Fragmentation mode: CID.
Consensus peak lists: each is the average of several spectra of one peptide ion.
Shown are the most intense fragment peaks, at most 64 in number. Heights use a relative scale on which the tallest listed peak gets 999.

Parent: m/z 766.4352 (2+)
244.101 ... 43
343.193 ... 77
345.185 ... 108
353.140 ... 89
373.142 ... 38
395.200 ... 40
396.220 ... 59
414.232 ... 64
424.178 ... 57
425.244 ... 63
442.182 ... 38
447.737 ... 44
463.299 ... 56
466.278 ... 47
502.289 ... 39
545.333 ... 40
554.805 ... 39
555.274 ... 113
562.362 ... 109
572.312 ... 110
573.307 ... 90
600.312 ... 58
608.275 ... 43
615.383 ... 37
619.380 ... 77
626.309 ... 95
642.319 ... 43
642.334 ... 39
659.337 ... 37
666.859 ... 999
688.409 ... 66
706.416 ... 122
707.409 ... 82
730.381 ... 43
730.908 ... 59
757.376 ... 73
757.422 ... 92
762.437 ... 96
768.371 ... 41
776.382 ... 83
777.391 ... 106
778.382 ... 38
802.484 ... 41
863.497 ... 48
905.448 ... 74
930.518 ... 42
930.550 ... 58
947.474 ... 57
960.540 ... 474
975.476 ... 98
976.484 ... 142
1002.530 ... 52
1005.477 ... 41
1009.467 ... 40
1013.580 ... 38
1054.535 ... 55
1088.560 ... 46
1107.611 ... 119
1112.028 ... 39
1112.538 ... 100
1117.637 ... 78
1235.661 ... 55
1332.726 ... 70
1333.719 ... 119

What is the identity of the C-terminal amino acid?
Arginine, symbol R.

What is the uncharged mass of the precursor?
M = (m/z − 1.00728) × 2 = 1530.856 Da.

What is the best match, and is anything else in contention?
AKPGAFPTFLLVDR (0.99)

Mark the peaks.
425.244 → b5
502.289 → y4
555.274 → b6-NH3
572.312 → b6
615.383 → y5
666.859 → y12(2+)
730.908 → y13(2+)
757.422 → parent-H2O(2+)
762.437 → y6
863.497 → y7
960.540 → y8
1107.611 → y9
1235.661 → y11
1332.726 → y12

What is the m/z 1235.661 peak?
The peak at m/z 1235.661 belongs to y11, i.e. the last 11 residues (GAFPTFLLVDR), charge 1+.